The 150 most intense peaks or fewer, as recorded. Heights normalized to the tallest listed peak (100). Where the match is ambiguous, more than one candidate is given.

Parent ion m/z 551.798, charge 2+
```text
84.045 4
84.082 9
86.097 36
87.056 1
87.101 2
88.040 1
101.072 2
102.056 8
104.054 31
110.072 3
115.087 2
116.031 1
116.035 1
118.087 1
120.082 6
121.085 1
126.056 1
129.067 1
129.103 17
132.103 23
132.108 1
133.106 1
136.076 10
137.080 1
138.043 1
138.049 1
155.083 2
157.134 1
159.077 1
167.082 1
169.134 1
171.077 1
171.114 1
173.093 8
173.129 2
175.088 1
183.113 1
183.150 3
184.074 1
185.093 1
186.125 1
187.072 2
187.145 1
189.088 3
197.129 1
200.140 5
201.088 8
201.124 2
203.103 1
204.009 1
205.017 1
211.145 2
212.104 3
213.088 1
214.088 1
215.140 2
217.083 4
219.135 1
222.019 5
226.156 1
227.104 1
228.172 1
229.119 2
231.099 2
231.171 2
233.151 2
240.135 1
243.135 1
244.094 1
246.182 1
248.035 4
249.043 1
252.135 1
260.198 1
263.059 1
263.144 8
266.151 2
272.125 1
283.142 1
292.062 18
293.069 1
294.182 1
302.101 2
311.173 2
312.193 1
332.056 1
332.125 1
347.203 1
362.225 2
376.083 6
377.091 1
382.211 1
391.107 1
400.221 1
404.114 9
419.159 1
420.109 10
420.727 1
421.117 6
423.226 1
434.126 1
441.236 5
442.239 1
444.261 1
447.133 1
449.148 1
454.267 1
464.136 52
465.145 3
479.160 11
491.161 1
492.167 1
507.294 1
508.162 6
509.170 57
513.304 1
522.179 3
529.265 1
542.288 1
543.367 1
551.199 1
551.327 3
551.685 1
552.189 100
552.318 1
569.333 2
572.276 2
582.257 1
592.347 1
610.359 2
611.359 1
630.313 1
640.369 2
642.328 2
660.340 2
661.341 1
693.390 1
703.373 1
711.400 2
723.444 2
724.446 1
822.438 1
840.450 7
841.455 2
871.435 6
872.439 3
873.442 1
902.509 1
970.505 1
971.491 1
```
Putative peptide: AEAKPITEML
Match probability: 0.98
Other candidates: -
Chemical formula: C48H83N11O16S
Calculated mass: 1101.5740 Da
Intensity explained: 27%
Bonds covered: 7 of 9
Protein's organism: Homo sapiens
Precursor neutral mass: 1101.581 Da
What each peak is:
Imm-L/I	86.097
Imm-M	104.054
y1	132.103
Imm-K-NH3	84.082
y2	263.144
a2	173.093
Imm-E	102.056
b2	201.088
b8	840.450
internal-PITE	441.236
Imm-E-H2O	84.045
b6	610.359
b8 isotope	841.455
internal-PITEM	572.276
Imm-L/I isotope	87.101
b7	711.400
b8-H2O	822.438
b3	272.125
internal-PIT-H2O	294.182
b9	971.491
internal-PIT	312.193
b7-H2O	693.390
y1 isotope	133.106
b4-H2O	382.211
y6	703.373
b4	400.221
y8	902.509
internal-PITE isotope	442.239
b8++	420.727
b7-H2O++	347.203
b6-H2O	592.347
b6 isotope	611.359
b5-H2O++	240.135

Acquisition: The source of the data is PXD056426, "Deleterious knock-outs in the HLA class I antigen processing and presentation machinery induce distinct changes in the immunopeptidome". Species of origin: Homo sapiens. HLA-I complexes immunoprecipitated with cross-linked W6/32 antibody from 10^8 cells, C18 desalting, iRT spike-in; Easy-nLC 1200 with 450 mm C18 column, 120 min gradient, Q Exactive HF-X, DDA Top20 and DIA. No protease was added before measurement. How were the ions fragmented? By HCD.